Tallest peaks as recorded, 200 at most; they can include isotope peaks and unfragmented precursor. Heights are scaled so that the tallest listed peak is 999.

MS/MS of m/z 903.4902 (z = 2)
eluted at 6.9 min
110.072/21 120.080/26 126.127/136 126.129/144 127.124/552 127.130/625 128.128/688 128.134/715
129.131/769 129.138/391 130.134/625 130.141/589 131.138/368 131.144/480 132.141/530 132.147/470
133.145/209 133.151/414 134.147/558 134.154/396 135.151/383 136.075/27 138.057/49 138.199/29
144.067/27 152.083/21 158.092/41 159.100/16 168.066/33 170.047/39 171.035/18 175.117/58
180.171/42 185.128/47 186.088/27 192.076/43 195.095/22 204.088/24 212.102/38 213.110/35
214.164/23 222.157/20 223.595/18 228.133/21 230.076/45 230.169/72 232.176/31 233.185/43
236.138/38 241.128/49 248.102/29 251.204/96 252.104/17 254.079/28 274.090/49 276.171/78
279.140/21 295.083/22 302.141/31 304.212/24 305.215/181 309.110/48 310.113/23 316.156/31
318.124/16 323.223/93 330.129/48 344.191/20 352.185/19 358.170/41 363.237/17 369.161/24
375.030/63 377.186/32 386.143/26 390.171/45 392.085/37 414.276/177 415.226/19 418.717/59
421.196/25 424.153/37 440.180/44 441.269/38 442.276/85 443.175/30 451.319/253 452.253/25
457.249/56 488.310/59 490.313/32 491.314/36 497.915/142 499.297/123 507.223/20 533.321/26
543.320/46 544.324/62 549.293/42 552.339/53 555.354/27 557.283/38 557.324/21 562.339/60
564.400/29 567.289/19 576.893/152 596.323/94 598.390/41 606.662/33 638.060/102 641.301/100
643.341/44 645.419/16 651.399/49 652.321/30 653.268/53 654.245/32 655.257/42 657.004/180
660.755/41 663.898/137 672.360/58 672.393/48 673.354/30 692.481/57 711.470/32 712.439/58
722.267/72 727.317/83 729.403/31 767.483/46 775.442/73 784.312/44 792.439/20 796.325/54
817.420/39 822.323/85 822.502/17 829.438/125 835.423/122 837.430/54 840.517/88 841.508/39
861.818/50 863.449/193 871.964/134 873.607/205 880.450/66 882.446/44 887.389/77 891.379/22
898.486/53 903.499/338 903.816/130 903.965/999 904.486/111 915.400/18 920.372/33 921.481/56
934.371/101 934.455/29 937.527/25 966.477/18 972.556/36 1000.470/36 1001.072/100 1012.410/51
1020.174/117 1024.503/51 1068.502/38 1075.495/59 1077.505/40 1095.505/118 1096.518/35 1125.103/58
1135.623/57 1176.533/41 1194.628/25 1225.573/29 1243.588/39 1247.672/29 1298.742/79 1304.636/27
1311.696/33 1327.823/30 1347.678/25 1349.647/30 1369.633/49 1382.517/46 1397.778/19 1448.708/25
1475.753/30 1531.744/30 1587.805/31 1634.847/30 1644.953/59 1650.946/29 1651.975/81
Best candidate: (tmtpro)-HTEYMEFLK(tmtpro)
Estimated confidence: 90%
Formula: C71[13C]14H130N14[15N]4O22S; Calculated monoisotopic mass: 1804.9679 Da; Explained intensity: 53%; Bonds covered: 8 of 8; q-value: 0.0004; From protein: cGMP-dependent protein kinase 1 (PRKG1, Q13976); Protein positions: 209-217; Species: Homo sapiens; Precursor neutral mass: 1804.966 Da; Stretches of unproven order: none
Peak identities:
y1 451.319
y2 564.400
y3 711.470
y4 840.517
b1 442.276
b2 543.320
b3 672.360
b4 835.423
b5 966.477
b6 1095.505
y4-H2O 822.502
y8-NH3 1347.678
b4-H2O 817.420
b6-H2O 1077.505
a1 414.276
immonium H 110.072
immonium F 120.080
immonium Y 136.075
cleaved tag 305.215
reporter ion 126.127
reporter ion 126.129
reporter ion 127.124
reporter ion 127.130
reporter ion 128.128
reporter ion 128.134
reporter ion 129.131
reporter ion 129.138
reporter ion 130.134
reporter ion 130.141
reporter ion 131.138
reporter ion 131.144
reporter ion 132.141
reporter ion 132.147
reporter ion 133.145
reporter ion 133.151
reporter ion 134.147
reporter ion 134.154
reporter ion 135.151
b6 13C 1096.518

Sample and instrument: Species of origin: Homo sapiens. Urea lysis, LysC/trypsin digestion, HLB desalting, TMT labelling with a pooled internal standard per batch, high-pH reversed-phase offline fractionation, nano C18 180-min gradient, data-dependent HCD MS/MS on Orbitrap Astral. Protease for the digest: trypsin. Data were collected with HCD fragmentation on Orbitrap Astral.